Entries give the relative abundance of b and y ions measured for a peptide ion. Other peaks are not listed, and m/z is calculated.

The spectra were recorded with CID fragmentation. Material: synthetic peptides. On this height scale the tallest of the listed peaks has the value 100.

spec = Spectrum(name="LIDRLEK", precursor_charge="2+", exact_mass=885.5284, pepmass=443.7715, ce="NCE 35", masses=[147.113,227.175,273.174,276.155,306.197,330.687,342.202,370.719,387.229,389.239,498.303,545.341,611.388,660.367,740.430,773.452], heights=[13,13,2,3,1,3,13,2,22,4,7,29,12,100,87,16], ann=["y1","b2","y4++","y2","b5++","y5++","b3","b6++","y6++","y3","b4","y4","b5","y5","b6","y6"])

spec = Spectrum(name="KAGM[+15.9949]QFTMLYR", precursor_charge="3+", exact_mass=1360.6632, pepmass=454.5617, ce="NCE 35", masses=[129.084,175.119,200.139,226.137,257.161,266.631,291.657,338.182,340.165,342.181,390.689,404.196,415.715,451.266,479.744,512.751,532.255,581.773,582.307,617.291,679.323,683.354,780.371,830.423,911.411,958.482,1024.495,1105.517], heights=[5,12,1,6,1,5,26,38,50,26,100,5,15,16,2,35,17,4,72,8,18,50,14,1,3,1,1,1], ann=["b3++","y1","b2","y3++","b3","b5++","y4++","y2","b6++","y5++","b7++","b4","y6++","y3","y7++","b9++","b5","y9++","y4","y10++","b6","y5","b7","y6","b8","y7","b9","y8"])

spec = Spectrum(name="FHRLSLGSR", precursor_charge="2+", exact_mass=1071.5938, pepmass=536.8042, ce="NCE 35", masses=[175.119,260.148,262.151,285.135,319.172,321.180,394.741,406.232,432.257,441.236,449.748,463.270,519.289,554.320,632.373,641.352,754.436,788.474,811.457,898.489,925.533], heights=[11,2,3,17,4,1,12,4,6,13,7,14,100,5,29,7,8,4,7,8,7], ann=["y1","y5++","y2","b2","y3","b5++","y7++","b7++","y4","b3","b8++","y8++","y5","b4","y6","b5","b6","y7","b7","b8","y8"])

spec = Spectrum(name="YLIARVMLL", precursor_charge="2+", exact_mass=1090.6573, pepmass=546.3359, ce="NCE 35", masses=[245.186,277.155,316.202,376.226,390.239,408.262,424.247,461.276,464.804,475.295,480.789,617.377,631.396,702.433,716.445,815.517,847.486,928.601,960.570], heights=[39,44,2,6,12,8,21,64,2,5,87,10,12,43,14,100,80,2,26], ann=["y2","b2","y5++","y3","b3","y7++","b7++","b4","y8++","y4","b8++","b5","y5","y6","b6","y7","b7","y8","b8"])

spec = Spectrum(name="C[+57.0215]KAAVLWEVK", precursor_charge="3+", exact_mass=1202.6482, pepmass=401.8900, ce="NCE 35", masses=[145.070,147.113,188.116,216.107,246.181,265.641,281.155,289.133,322.183,337.697,360.170,375.224,387.231,415.223,431.207,458.269,479.744,522.316,529.279,530.276,561.303,643.360,674.387,773.456,829.439,958.482], heights=[1,6,1,2,8,15,29,2,75,55,2,14,10,8,8,1,17,2,8,65,100,14,30,1,1,1], ann=["b2++","y1","y3++","b4++","y2","b5++","y4++","b2","b6++","y5++","b3","y3","y6++","b7++","b4","y8++","b8++","y9++","b9++","b5","y4","b6","y5","y6","b7","b8"])

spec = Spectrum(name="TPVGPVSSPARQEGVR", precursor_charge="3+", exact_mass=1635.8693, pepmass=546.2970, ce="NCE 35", masses=[175.119,199.108,274.187,298.176,331.209,355.198,372.709,408.228,452.250,456.754,460.251,500.270,551.319,588.310,589.320,593.320,638.351,641.847,653.841,670.357,682.352,719.892,725.383,731.886,744.411,768.418,815.448,822.436,893.473,912.501,1177.632], heights=[1,5,1,10,3,8,1,1,1,2,1,4,1,1,1,4,1,49,2,100,1,85,3,1,1,7,1,1,1,1,1], ann=["y1","b2","y2","b3","y3","b4","y6++","y7++","b5","y8++","y4","y9++","b6","y5","b12++","y11++","b7","y12++","b13++","y13++","b14++","y14++","b8","b15++","y6","y15++","y7","b9","b10","y8","b12"])

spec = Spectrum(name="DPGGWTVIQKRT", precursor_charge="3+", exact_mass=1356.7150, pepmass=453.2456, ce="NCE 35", masses=[202.634,213.087,266.664,270.108,276.167,323.206,327.130,372.740,404.262,513.209,532.320,541.785,544.814,573.325,614.257,619.836,621.851,645.404,713.325,744.473,826.409,845.520,954.468,1031.600,1088.621], heights=[1,6,1,3,1,3,2,2,1,1,3,1,13,100,1,2,2,2,1,1,1,1,1,1,1], ann=["y3++","b2","y4++","b3","y2","y5++","b4","y6++","y3","b5","y4","b10++","y9++","y10++","b6","b11++","y11++","y5","b7","y6","b8","y7","b9","y8","y9"])